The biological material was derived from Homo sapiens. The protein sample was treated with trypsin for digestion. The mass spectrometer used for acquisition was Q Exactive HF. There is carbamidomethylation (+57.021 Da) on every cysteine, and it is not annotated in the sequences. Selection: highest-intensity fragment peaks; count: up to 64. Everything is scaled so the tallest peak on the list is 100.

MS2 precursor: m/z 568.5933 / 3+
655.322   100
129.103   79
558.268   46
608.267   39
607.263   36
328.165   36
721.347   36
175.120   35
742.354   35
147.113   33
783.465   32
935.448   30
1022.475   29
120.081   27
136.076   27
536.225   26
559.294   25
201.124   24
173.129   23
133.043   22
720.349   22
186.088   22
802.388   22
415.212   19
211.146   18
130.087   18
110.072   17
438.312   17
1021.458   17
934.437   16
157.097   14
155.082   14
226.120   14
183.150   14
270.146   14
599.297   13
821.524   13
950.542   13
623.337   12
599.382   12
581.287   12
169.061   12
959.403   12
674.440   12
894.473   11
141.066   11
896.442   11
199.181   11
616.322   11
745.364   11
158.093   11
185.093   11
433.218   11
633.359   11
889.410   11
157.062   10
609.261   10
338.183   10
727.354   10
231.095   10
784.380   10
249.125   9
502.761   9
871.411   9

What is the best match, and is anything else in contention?
EFRPSQGCSPGYYR 99%

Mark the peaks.
655.322 y5, 558.268 y4, 328.165 y5++, 175.120 y1, 742.354 y6, 120.081 Imm-F, 136.076 Imm-Y, 133.043 Imm-C(cam), 802.388 b7, 415.212 b3-H2O, 599.297 b5-H2O, 959.403 y8, 745.364 b6, 158.093 y1-NH3, 433.218 b3, 338.183 y2, 727.354 b6-H2O, 784.380 b7-H2O, 249.125 a2

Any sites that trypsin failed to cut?
Zero missed sites.

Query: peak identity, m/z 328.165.
m/z: 328.165 | Ion: y5++ | Description: the last 5 residues (PGYYR), charge 2+